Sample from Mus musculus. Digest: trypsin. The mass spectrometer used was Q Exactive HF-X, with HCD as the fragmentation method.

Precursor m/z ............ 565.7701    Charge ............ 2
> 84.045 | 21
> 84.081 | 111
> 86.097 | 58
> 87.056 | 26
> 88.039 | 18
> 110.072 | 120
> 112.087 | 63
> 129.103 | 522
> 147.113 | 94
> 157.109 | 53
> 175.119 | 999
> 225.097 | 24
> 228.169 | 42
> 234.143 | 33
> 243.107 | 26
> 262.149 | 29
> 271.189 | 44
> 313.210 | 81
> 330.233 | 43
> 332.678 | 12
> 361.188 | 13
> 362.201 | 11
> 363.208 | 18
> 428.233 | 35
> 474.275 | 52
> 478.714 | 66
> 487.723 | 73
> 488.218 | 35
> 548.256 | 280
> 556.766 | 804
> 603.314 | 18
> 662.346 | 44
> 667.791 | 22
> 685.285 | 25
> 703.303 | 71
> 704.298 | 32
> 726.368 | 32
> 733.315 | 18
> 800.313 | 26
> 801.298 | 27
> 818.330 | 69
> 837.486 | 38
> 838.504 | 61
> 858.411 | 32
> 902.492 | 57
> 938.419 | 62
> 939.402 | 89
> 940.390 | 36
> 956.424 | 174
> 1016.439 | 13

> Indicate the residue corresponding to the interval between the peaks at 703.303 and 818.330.
The two peaks differ by 115.027; this matches aspartate (D), residue mass 115.027.

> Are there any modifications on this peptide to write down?
No, none.

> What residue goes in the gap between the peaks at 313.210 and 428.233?
Spacing 115.023 -> aspartate (D), residue mass 115.027.

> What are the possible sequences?
1. RRDSYYDR, probability 90%

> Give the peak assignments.
175.119: y1
556.766: prec-H2O^2
956.424: b7
939.402: b7-NH3
313.210: b2
487.723: y7^2
703.303: y5
818.330: y6
478.714: b7^2
112.087: immonium R-NH3
938.419: b7-H2O
157.109: y1-H2O
428.233: b3
801.298: y6-NH3
800.313: y6-H2O
685.285: y5-H2O
88.039: immonium D

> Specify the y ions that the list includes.
y1, y5, y6 and y7.

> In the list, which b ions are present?
b2, b3 and b7.

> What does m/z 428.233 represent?
m/z 428.233, ion b3, the first 3 residues (RRD), charge 1+.